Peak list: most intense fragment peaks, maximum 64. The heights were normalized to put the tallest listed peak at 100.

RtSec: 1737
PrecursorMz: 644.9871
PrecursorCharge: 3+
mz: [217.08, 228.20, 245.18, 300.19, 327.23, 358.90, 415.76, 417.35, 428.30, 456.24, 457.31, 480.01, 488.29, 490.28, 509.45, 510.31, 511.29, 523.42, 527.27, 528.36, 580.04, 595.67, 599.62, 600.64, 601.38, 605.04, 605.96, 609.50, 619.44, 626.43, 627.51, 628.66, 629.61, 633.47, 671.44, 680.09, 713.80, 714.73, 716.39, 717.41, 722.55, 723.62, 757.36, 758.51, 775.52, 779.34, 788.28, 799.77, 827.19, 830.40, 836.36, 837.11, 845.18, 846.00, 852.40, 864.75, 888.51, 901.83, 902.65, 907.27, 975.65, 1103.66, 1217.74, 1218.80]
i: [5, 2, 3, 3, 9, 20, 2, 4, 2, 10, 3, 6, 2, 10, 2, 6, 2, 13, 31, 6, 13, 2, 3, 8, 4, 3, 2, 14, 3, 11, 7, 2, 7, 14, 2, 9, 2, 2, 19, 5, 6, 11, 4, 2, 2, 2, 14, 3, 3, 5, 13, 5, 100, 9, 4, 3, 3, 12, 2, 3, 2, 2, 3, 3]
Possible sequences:
* MINESTVLSKNPEMPSR: 99%
Modified residues: none
Chemical formula: C80H137N23O28S2
Taxon: Bacillus subtilis
Precursor neutral mass: 1931.939 Da
Order not shown by the fragments: N3-E4, T6-V7, S9-K10, P12-E13, M14-R17
Peak annotations:
- 217.08: a(2)+
- 490.28: y(4)+
- 523.42: y(9)++
- 580.04: y(10)++
- 609.50: b(11)++
- 680.09: y(12)++
- 716.39: y(6)+
- 717.41: y(6)+ M+1
- 723.62: y(13)++
- 788.28: y(14)++ or b(14)++
- 830.40: y(7)+
- 845.18: y(15)++
- 888.51: b(8)+
- 901.83: y(16)++
- 1103.66: b(10)+

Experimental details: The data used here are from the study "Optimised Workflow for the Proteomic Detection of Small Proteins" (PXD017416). Sample organism: Bacillus subtilis subsp. subtilis str. 168. Recorded for this sample: strain: 168 trp+; material: cells (intracellular proteins); extract: Arg-C digest; method: LTQ Orbitrap Elite, CID. Fragmentation: CID. Fragments were measured at unit resolution, so match them within 0.5 m/z.